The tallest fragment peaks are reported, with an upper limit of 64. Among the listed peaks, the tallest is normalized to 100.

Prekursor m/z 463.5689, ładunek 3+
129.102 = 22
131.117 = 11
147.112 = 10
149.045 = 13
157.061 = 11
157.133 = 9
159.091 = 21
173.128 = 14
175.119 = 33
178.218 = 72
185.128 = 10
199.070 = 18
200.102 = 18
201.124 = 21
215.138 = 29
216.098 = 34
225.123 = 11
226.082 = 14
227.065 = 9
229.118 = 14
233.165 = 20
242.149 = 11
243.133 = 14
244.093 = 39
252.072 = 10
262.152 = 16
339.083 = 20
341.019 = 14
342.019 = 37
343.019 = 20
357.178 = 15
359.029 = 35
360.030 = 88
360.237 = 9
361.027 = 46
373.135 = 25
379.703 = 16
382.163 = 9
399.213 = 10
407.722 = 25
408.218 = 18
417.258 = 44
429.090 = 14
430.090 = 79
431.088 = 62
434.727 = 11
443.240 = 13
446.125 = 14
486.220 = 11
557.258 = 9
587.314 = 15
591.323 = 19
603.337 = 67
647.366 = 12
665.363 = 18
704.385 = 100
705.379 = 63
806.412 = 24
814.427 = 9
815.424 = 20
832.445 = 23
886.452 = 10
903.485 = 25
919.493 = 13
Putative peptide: NEELAQTWK(gg)R, 99%
PTMs: a diglycine remnant of ubiquitin on K9 | Calculated monoisotopic mass: 1387.6844 Da | Mass error: +0.3 ppm | Species: Homo sapiens
Peak assignments: [(159.091, "imm. W"), (175.119, "y1+"), (216.098, "a2+"), (226.082, "b2-H2O+"), (227.065, "b2-NH3+"), (244.093, "b2+"), (373.135, "b3+"), (407.722, "y5-H2O++"), (417.258, "y2+"), (443.240, "y6-H2O++"), (486.220, "b4+"), (557.258, "b5+"), (603.337, "y3+"), (704.385, "y4+"), (814.427, "y5-H2O+"), (815.424, "y5-NH3+"), (832.445, "y5+"), (886.452, "y6-NH3+"), (903.485, "y6+")]

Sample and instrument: Taxonomy: Homo sapiens. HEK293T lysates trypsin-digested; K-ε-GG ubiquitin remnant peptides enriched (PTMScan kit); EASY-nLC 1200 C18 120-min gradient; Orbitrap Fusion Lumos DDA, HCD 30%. Conditions of this sample: strain: HEK293T; material: cells; genotype: mysterin wild type overexpression; extract: K-ε-GG ubiquitin remnant peptide enrichment. The digesting enzyme was trypsin. MS2 spectra: HCD, acquired on Orbitrap Fusion Lumos.